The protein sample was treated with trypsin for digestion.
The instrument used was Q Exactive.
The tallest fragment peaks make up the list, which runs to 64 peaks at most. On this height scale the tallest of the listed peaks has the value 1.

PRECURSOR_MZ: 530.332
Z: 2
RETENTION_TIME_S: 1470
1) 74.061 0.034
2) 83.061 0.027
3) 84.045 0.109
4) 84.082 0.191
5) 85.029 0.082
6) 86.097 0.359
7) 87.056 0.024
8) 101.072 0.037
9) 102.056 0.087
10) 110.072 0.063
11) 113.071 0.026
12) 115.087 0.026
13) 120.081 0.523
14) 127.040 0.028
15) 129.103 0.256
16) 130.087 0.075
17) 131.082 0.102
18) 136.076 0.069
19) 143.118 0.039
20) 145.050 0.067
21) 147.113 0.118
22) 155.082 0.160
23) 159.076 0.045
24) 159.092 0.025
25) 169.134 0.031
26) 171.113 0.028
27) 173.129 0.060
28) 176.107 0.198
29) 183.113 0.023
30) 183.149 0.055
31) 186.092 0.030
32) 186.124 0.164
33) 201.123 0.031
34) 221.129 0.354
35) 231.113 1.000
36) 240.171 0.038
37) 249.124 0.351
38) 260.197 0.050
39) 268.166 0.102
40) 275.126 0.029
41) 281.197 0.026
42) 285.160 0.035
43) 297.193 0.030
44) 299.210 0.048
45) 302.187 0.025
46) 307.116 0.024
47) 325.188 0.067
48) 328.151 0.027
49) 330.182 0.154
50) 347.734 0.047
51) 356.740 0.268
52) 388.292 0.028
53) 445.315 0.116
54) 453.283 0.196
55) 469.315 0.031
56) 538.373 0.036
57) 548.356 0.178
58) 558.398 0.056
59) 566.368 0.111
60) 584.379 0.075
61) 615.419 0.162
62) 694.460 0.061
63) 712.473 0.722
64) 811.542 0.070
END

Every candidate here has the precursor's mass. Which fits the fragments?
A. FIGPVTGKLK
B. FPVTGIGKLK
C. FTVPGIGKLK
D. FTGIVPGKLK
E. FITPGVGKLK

Answer: C, FTVPGIGKLK. In terms of matched b and y ions, the counts are 4 for A, 6 for B, 10 for C, 6 for D and 4 for E.

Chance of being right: 0.99
Explained peaks: imm. T 74.061 | imm. K-NH3 84.082 | imm. L/I 86.097 | imm. F 120.081 | y1-H2O 129.103 | y1-NH3 130.087 | int(GI-CO) 143.118 | y1 147.113 | int(PG) 155.082 | int(GI) 171.113 | int(TV-CO) 173.129 | int(TV-H2O) 183.113 | int(GK) 186.124 | int(TV) 201.123 | a2 221.129 | b2-H2O 231.113 | b2 249.124 | y2 260.197 | int(PGI) 268.166 | int(IGK) 299.210 | int(PGIG) 325.188 | b3-H2O 330.182 | y7(2+) 356.740 | y3 388.292 | y4 445.315 | int(PGIGK) 453.283 | y5 558.398 | int(PGIGKL) 566.368 | y6 615.419 | y7 712.473 | y8 811.542